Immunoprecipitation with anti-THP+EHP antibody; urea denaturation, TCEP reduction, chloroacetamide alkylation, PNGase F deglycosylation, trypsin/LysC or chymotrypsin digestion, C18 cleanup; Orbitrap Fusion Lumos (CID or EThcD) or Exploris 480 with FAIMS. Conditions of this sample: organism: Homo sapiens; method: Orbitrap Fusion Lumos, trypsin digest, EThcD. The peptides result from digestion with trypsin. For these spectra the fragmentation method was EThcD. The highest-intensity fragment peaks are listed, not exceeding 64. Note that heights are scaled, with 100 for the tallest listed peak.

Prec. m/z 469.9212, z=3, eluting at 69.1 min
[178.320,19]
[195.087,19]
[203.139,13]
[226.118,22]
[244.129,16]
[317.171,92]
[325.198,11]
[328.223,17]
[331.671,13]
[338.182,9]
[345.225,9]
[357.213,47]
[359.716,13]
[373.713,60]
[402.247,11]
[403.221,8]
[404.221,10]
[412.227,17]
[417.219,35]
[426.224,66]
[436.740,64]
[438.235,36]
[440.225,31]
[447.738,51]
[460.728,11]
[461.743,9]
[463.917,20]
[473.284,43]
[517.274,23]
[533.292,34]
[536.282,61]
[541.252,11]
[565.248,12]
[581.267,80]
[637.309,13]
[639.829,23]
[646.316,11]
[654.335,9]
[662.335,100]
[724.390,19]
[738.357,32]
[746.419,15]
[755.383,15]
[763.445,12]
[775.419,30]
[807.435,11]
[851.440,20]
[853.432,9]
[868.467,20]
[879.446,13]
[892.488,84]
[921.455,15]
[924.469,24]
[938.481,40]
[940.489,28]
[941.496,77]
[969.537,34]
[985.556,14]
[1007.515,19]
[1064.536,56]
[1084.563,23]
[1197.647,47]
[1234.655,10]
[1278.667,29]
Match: GHLDIPLEDGTIK, 0.99
Formula: C62H102N16O21; Monoisotopic mass: 1406.7405 Da; Error: +0.9 ppm; Bonds covered: 10 of 12; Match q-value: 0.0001
Ion assignments: y5 = 533.292, y6 = 662.335, y6^2+ = 331.671, y7 = 775.419, y8^2+ = 436.740, y9 = 985.556, z3 = 345.225, z4 = 402.247, z5 = 517.274, z6 = 646.316, z9 = 969.537, z10 = 1084.563, z11 = 1197.647, b2 = 195.087, b5 = 536.282, b6^2+ = 317.171, b7 = 746.419, b7^2+ = 373.713, b8^2+ = 438.235, c3 = 325.198, c4 = 440.225, c7 = 763.445, c8 = 892.488, c9 = 1007.515, c10 = 1064.536, c12 = 1278.667, precursor-H2O^3+ = 463.917